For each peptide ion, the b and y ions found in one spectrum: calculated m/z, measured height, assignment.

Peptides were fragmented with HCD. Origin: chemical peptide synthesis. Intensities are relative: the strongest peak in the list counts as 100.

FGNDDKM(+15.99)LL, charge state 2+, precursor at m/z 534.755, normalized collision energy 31
132.102 87 y1+
205.097 92 b2+
245.186 45 y2+
319.140 30 b3+
392.221 11 y3+
434.167 22 b4+
469.208 14 b8++
520.316 20 y4+
549.194 29 b5+
635.343 32 y5+
677.289 94 b6+
750.370 28 y6+
824.324 92 b7+
864.413 37 y7+
921.435 100 y8+
937.408 40 b8+

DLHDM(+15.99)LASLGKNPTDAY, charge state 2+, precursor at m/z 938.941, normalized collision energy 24
182.081 8 y1+
366.177 19 b3+
368.145 8 y3+
481.204 15 b4+
566.246 73 y5+
628.240 19 b5+
656.322 12 b12++
680.289 23 y6+
698.842 12 y13++
741.324 23 b6+
755.372 27 b14++
808.384 12 y7+
812.361 38 b7+
812.885 100 b15++
824.885 46 y15++
848.404 88 b16++
865.405 38 y8+
881.427 23 y16++
899.393 19 b8+
978.489 15 y9+
1012.477 15 b9+
1065.521 31 y10+
1069.498 12 b10+
1136.558 19 y11+
1197.593 23 b11+
1311.636 23 b12+

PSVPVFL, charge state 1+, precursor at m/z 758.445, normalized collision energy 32
185.092 13 b2+
279.170 71 y2+
284.160 22 b3+
378.239 5 y3+
381.213 16 b4+
475.292 100 y4+
480.282 12 b5+
574.360 9 y5+
627.350 4 b6+

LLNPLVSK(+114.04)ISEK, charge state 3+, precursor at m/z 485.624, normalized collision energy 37
147.113 25 y1+
227.175 46 b2+
276.155 8 y2+
341.218 41 b3+
363.187 67 y3+
403.224 3 y6++
438.271 21 b4+
476.271 55 y4+
551.355 4 b5+
557.827 22 y9++
718.409 21 y5+
805.441 100 y6+
904.510 77 y7+
1017.594 28 y8+
1114.647 13 y9+

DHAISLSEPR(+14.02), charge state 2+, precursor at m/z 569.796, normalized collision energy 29
189.135 7 y1+
253.093 89 b2+
286.187 49 y2+
324.130 100 b3+
415.230 3 y3+
437.214 24 b4+
502.262 10 y4+
512.283 19 y9++
524.246 7 b5+
615.346 12 y5+
637.330 2 b6+
702.378 79 y6+
815.462 99 y7+
853.405 8 b8+
886.499 73 y8+

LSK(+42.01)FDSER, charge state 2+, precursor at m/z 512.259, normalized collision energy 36
175.119 19 y1+
201.123 6 b2+
304.162 2 y2+
371.229 3 b3+
391.194 48 y3+
412.201 9 y6++
455.717 2 y7++
506.221 41 y4+
653.289 100 y5+
823.394 36 y6+
910.427 60 y7+

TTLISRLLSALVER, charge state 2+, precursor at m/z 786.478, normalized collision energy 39
175.119 100 y1+
203.103 33 b2+
304.162 7 y2+
316.187 14 b3+
429.271 6 b4+
516.314 4 y4+
587.351 8 y5+
672.404 10 b6+
674.383 20 y6+
685.430 5 y12++
787.467 23 y7+
898.572 5 b8+
900.551 25 y8+
985.604 6 b9+
1056.652 26 y9+
1169.725 17 b11+
1268.794 6 b12+
1369.853 13 y12+
1397.836 10 b13+

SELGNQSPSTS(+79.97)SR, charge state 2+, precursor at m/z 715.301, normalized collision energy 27
175.119 8 y1+
217.082 51 b2+
262.151 12 y2+
330.166 20 b3+
387.187 6 b4+
429.149 9 y3+
501.230 12 b5+
550.722 6 y10++
607.264 44 y11++
617.229 10 y5+
629.289 22 b6+
714.282 100 y6+
716.321 21 b7+
801.314 66 y7+
1043.415 17 y9+
1100.437 39 y10+
1213.521 8 y11+

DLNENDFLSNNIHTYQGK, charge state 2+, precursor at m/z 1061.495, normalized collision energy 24
204.134 44 y2+
332.193 33 y3+
343.161 22 b3+
472.204 22 b4+
495.256 56 y4+
596.304 67 y5+
701.274 33 b6+
733.363 89 y6+
825.897 22 y14++
846.447 22 y7+
848.342 22 b7+
890.418 22 y15++
947.440 33 y16++
960.490 22 y8+
961.426 22 b8+
1003.982 22 y17++
1074.533 33 y9+
1161.565 100 y10+
1274.649 44 y11+
1389.628 22 b12+
1421.717 33 y12+
1526.687 22 b13+
1536.744 11 y13+

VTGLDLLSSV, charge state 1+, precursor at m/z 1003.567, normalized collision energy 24
292.150 2 y3+
371.229 3 b4+
405.234 2 y4+
486.256 13 b5+
518.318 8 y5+
599.340 58 b6+
633.345 6 y6+
712.424 100 b7+
746.429 2 y7+
799.456 28 b8+
803.451 8 y8+
886.488 21 b9+
904.499 4 y9+

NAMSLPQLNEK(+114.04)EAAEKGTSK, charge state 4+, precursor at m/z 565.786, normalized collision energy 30
147.113 4 y1+
186.087 20 b2+
234.145 2 y2+
317.128 7 b3+
392.214 4 y4+
396.217 4 y8++
404.160 1 b4+
506.930 1 y13+++
517.244 2 b5+
520.309 4 y5+
581.807 4 y10++
581.967 79 y15+++
619.662 10 y16+++
646.328 8 y11++
648.673 2 y17+++
649.352 4 y6+
703.350 22 y12++
720.389 8 y7+
759.892 20 y13++
791.426 7 y8+
823.921 6 y14++
855.439 5 b8+
872.447 100 y15++
920.468 9 y9+
928.989 4 y16++
972.505 7 y17++

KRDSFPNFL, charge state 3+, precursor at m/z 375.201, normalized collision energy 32
132.102 100 y1+
279.170 15 y2+
285.203 12 b2+
317.669 35 b5++
366.195 32 b6++
400.230 13 b3+
423.217 18 b7++
487.262 14 b4+
634.331 93 b5+
845.426 65 b7+

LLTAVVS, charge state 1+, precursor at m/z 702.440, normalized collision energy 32
205.118 23 y2+
227.175 74 b2+
328.223 74 b3+
399.260 100 b4+
498.329 77 b5+
597.397 15 b6+